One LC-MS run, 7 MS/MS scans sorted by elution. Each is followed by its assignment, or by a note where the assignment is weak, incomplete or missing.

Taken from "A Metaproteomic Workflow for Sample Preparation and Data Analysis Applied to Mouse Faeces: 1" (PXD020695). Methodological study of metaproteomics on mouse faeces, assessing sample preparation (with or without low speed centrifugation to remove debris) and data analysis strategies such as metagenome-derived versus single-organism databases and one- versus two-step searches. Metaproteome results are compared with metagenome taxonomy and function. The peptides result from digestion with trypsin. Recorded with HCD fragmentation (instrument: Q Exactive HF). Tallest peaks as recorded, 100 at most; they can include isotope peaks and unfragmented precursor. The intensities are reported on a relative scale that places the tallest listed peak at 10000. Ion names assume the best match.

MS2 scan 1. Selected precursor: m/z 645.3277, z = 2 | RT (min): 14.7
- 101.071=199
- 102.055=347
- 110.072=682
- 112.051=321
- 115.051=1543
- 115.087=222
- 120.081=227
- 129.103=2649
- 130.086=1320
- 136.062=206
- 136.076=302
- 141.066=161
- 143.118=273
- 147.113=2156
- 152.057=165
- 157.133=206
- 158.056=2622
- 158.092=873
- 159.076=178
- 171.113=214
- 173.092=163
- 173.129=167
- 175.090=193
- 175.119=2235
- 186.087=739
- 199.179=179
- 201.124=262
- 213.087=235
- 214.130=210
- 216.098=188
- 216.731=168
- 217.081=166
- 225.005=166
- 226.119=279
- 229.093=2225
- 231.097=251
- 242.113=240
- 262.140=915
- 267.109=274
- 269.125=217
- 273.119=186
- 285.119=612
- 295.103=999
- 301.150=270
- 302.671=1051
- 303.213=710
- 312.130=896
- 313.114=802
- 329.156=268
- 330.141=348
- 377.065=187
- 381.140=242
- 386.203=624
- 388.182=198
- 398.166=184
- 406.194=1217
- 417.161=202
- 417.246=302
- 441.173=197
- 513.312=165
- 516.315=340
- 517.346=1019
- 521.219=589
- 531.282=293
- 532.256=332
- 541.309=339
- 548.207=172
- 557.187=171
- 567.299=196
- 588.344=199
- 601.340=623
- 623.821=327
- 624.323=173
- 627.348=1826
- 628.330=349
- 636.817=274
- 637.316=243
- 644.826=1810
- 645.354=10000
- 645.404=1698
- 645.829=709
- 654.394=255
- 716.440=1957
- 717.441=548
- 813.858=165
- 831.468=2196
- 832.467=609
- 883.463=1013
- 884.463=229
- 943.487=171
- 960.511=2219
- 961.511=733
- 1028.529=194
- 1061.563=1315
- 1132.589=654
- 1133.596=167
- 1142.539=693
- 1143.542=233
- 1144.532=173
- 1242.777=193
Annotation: {"147.113": "y1 +K", "262.140": "y2 +D", "406.194": "y4 +GS", "521.219": "y5 +D", "214.130": "b2 +GR", "329.156": "b3 +D", "541.309": "b5 +IV", "654.394": "b6 +L", "883.463": "b8 +ND", "1142.539": "b11 +GSD", "129.103": "y1-H2O", "130.086": "y1-NH3", "388.182": "y4-H2O", "312.130": "b3-NH3", "513.312": "a5", "644.826": "parent++", "884.463": "b8 isotope", "1143.542": "b11 isotope"}
Putative peptide: GRDIVLNDGSDK picked at isotope +1
Confidence: 99%
Runners-up: none
Calculated mass: 1287.6419 Da
Bond coverage: 8 of 11
Neutral mass: 1288.641 Da (M+1 peak)
Residues whose order the peaks leave open: G1-R2, I4-V5, G9-S10

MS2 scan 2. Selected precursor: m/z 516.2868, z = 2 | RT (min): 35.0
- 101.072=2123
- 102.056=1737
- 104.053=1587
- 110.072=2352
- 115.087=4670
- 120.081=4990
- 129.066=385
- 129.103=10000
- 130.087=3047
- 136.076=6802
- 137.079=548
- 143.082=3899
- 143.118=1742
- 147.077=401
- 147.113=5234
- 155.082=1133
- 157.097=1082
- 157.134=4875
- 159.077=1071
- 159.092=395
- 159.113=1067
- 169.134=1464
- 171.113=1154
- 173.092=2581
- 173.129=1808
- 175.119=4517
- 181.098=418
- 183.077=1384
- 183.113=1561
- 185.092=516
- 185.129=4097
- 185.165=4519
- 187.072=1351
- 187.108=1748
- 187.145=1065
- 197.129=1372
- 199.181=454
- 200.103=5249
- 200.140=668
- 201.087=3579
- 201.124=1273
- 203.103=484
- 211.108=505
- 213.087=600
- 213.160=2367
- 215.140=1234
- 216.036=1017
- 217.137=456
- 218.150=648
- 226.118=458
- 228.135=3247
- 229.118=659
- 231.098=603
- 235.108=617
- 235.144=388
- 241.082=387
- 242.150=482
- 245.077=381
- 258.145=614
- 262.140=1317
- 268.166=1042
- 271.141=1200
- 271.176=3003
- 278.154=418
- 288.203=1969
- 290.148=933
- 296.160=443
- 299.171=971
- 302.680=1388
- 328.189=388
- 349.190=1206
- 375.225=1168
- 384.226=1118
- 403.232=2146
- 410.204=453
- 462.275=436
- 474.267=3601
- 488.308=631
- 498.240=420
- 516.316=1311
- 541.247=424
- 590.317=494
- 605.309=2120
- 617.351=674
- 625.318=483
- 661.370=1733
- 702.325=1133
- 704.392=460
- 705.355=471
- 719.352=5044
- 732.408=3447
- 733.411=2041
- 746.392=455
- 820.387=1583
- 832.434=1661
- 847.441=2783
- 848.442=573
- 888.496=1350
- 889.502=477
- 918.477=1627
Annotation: {"147.113": "y1 +K", "218.150": "y2 +A", "349.190": "y3 +M", "462.275": "y4 +L", "661.370": "y6 +AQ", "732.408": "y7 +A", "888.496": "y9 +GV", "143.082": "b2 +AA", "200.103": "b3 +G", "299.171": "b4 +V", "129.103": "y1-H2O", "130.087": "y1-NH3", "200.140": "y2-H2O", "201.124": "y2-NH3", "115.087": "a2", "271.176": "a4", "228.135": "internal-AGV", "242.150": "internal-VAA", "271.141": "internal-AAQ", "384.226": "internal-AAQL", "101.072": "imm. Q", "104.053": "imm. M", "733.411": "y7 isotope", "889.502": "y9 isotope"}
Putative peptide: AAGVAAQLMAK picked at isotope +1
Confidence: 90%
Runners-up: none
Calculated mass: 1029.5641 Da
Bond coverage: 8 of 10
Neutral mass: 1030.559 Da (M+1 peak)
Residues whose order the peaks leave open: A6-Q7

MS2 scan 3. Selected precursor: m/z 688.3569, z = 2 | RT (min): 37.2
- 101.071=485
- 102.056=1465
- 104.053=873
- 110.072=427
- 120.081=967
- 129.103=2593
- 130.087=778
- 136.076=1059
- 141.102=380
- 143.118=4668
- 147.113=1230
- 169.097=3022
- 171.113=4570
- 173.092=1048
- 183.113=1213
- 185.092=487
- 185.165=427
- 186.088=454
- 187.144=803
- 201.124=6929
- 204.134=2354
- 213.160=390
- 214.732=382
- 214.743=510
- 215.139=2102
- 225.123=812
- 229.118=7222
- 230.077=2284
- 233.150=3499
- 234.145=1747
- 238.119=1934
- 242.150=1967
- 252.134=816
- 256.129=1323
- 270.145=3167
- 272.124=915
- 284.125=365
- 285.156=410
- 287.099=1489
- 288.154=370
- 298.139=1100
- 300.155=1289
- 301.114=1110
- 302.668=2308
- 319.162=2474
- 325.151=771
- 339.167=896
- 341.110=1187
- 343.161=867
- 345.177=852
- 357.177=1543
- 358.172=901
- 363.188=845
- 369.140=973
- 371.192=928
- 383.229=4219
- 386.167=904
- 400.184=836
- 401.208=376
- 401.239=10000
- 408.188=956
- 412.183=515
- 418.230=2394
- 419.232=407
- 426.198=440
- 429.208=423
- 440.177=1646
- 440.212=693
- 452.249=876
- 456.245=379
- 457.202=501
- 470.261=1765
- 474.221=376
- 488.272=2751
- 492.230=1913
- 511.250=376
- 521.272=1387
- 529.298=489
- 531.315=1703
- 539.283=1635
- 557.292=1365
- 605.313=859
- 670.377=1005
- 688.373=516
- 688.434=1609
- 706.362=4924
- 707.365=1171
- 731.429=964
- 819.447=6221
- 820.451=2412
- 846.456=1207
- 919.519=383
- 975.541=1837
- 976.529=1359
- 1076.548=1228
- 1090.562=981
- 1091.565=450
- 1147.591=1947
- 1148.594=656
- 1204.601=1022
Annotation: {"147.113": "y1 +K", "234.145": "y2 +S", "363.188": "y3 +E", "492.230": "y4 +E", "605.313": "y5 +I", "706.362": "y6 +T", "819.447": "y7 +I", "975.541": "y9 +GV", "488.272": "y9++", "272.124": "b3 +VGN[+0.9840]", "130.087": "y1-NH3", "345.177": "y3-H2O", "474.221": "y4-H2O", "440.177": "b5-H2O", "129.103": "a2", "102.056": "imm. E", "707.365": "y6 isotope", "820.451": "y7 isotope"}
Putative peptide: VGN[+0.9840]EGVITIEESK
Confidence: 65%
Runners-up: VGNEGVITIEESK picked at isotope +1 (confidence 25%)
Neutral mass: 1374.699 Da

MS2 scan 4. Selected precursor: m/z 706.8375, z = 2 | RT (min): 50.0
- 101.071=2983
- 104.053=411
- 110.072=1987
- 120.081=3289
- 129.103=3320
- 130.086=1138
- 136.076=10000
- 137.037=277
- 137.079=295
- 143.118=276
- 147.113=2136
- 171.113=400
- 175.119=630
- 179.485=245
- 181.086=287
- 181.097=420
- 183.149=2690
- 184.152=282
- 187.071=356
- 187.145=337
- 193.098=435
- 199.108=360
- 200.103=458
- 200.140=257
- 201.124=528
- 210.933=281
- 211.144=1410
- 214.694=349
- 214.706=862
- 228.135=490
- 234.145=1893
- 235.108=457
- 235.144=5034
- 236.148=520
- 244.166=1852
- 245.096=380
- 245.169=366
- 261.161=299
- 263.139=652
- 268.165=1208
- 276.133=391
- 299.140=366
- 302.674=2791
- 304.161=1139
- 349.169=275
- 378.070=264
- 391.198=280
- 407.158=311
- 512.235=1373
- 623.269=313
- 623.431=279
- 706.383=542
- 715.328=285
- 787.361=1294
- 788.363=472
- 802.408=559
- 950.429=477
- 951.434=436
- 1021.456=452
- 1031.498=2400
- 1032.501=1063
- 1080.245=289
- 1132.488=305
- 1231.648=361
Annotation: {"147.113": "y1 +K", "234.145": "y2 +S", "349.169": "y3 +D", "512.235": "y4 +Y", "787.361": "y6 +FQ", "950.429": "y7 +Y", "1021.456": "y8 +A", "263.139": "b2 +YV", "391.198": "b3 +Q", "129.103": "y1-H2O", "130.086": "y1-NH3", "623.269": "y5-NH3", "1132.488": "y9-NH3", "235.144": "a2", "200.103": "internal-QA", "200.140": "internal-VQ-CO", "228.135": "internal-VQ", "235.108": "internal-AY", "276.133": "internal-FQ", "407.158": "internal-QYD", "101.071": "imm. Q", "120.081": "imm. F", "136.076": "imm. Y", "137.079": "imm. Y isotope", "236.148": "a2 isotope", "788.363": "y6 isotope", "951.434": "y7 isotope"}
Putative peptide: YVQAYFQYDSK picked at isotope +1
Confidence: 99%
Runners-up: none
Calculated mass: 1410.6456 Da
Bond coverage: 8 of 10
Neutral mass: 1411.660 Da (M+1 peak)
Residues whose order the peaks leave open: Y1-V2, F6-Q7

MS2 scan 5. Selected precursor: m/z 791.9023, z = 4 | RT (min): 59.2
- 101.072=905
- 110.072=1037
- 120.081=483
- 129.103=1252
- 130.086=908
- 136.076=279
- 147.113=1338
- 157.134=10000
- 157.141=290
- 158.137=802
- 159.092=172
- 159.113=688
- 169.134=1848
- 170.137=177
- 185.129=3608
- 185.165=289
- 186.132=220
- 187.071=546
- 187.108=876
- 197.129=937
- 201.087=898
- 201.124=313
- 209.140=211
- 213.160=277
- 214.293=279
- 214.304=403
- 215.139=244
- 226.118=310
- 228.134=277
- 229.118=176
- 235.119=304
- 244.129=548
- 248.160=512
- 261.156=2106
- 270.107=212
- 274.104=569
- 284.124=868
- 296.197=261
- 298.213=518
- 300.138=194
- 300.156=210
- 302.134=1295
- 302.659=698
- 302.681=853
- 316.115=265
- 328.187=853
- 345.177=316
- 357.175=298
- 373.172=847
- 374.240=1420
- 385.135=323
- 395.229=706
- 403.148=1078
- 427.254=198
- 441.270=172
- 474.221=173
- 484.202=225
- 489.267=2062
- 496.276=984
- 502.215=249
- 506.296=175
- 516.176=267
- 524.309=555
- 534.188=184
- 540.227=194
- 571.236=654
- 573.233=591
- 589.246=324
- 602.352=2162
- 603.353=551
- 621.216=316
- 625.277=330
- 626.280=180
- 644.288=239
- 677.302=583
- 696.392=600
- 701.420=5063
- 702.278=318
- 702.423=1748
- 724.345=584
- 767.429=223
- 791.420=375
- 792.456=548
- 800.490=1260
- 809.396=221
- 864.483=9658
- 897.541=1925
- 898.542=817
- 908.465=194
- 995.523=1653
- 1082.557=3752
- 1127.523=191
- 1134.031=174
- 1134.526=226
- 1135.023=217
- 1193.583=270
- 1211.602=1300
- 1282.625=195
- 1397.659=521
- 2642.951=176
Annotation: {"147.113": "y1 +K", "261.156": "y2 +N", "374.240": "y3 +I", "489.267": "y4 +D", "602.352": "y5 +I", "701.420": "y6 +V", "800.490": "y7 +V", "897.541": "y8 +P", "506.296": "y9++ +N", "185.129": "b2 +AI", "298.213": "b3 +I", "427.254": "b4 +E", "809.396": "b7 +NMH", "908.465": "b8 +V", "1134.031": "b20++", "129.103": "y1-H2O", "130.086": "y1-NH3", "244.129": "y2-NH3", "157.134": "a2", "169.134": "internal-PV-CO", "185.165": "internal-VI-CO", "197.129": "internal-PV", "201.087": "internal-EA", "201.124": "internal-ID-CO", "213.160": "internal-VI", "228.134": "internal-IN", "229.118": "internal-ID", "235.119": "internal-HP", "296.197": "internal-PVV", "328.187": "internal-VID", "357.175": "internal-IEN", "441.270": "internal-VIDI", "524.309": "internal-PVVID", "677.302": "internal-PHEAQN", "101.072": "imm. Q", "110.072": "imm. H", "136.076": "imm. Y", "158.137": "a2 isotope", "170.137": "internal-PV-CO isotope", "186.132": "b2 isotope", "603.353": "y5 isotope", "702.423": "y6 isotope", "898.542": "y8 isotope", "1134.526": "b20++ isotope", "1135.023": "b20++ 2nd isotope"}
Putative peptide: AIIENMHVYNGPNHPHEAQNPVVIDINK picked at isotope +1
Confidence: 90%
Runners-up: AIIENMHVYN[+0.9840]GPNHPHEAQNPVVIDINK (confidence 10%)
Calculated mass: 3162.5669 Da
Bond coverage: 14 of 27
Neutral mass: 3163.580 Da (M+1 peak)
Residues whose order the peaks leave open: A1-I2, N5-H7, Y9-Q19

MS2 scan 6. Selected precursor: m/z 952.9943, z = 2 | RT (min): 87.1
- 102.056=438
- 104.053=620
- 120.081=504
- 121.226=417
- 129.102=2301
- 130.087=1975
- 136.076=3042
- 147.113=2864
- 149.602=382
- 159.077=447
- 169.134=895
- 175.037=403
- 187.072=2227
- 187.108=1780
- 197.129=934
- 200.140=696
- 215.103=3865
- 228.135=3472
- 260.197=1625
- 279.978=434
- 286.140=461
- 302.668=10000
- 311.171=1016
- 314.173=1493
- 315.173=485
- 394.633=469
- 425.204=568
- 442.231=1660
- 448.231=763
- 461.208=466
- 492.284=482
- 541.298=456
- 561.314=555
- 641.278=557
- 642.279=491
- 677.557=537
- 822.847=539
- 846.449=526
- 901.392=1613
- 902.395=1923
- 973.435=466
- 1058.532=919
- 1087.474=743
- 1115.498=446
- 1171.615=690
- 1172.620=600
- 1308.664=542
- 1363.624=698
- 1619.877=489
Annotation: {"147.113": "y1 +K", "260.197": "y2 +L", "492.284": "y4 +TM", "1058.532": "y8", "1171.615": "y9 +L", "1308.664": "y10 +H", "187.072": "b2 +GE", "286.140": "b3 +V", "846.449": "b8", "129.102": "y1-H2O", "130.087": "y1-NH3", "159.077": "a2", "311.171": "internal-PVN", "448.231": "internal-PVNH", "561.314": "internal-PVNHL", "102.056": "imm. E", "104.053": "imm. M", "120.081": "imm. F", "136.076": "imm. Y", "1172.620": "y9 isotope"}
Putative peptide: GEVPVNHLFQQYTMLK picked at isotope +1
Confidence: 99%
Runners-up: none
Calculated mass: 1902.9662 Da
Bond coverage: 8 of 15
Neutral mass: 1903.974 Da (M+1 peak)
Residues whose order the peaks leave open: G1-E2, P4-N6, F9-Y12, T13-M14

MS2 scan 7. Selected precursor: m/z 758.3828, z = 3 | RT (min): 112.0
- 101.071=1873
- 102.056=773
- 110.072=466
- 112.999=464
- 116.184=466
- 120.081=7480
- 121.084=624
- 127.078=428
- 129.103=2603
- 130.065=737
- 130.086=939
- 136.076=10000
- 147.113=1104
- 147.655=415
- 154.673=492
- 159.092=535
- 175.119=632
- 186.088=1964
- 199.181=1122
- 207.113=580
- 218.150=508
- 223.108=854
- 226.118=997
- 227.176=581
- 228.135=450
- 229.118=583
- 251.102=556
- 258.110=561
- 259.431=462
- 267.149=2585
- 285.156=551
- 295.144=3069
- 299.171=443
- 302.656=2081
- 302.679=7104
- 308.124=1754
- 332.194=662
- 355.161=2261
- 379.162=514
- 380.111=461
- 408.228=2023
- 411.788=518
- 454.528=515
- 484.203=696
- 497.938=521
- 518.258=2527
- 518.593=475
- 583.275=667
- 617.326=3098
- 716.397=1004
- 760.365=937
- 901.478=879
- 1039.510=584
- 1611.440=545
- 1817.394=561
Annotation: {"147.113": "y1 +K", "218.150": "y2 +A", "332.194": "y3 +N", "518.258": "y5 +GE", "617.326": "y6 +V", "716.397": "y7 +V", "901.478": "y9 +GQ", "295.144": "b2 +FF", "408.228": "b3 +I", "129.103": "y1-H2O", "130.086": "y1-NH3", "267.149": "a2", "186.088": "internal-GQ", "226.118": "internal-PQ", "228.135": "internal-QV", "229.118": "internal-EV", "258.110": "internal-QE", "285.156": "internal-GQV", "355.161": "internal-PQE", "484.203": "internal-PQEE", "583.275": "internal-PQEEV", "101.071": "imm. Q", "102.056": "imm. E", "120.081": "imm. F", "136.076": "imm. Y", "121.084": "imm. F isotope"}
Putative peptide: FFIFPQEEVYAGQVVGENAK picked at isotope +1
Confidence: 85%
Runners-up: none
Calculated mass: 2271.1212 Da
Bond coverage: 9 of 19
Neutral mass: 2272.127 Da (M+1 peak)
Residues whose order the peaks leave open: F4-A11, G12-Q13, G16-E17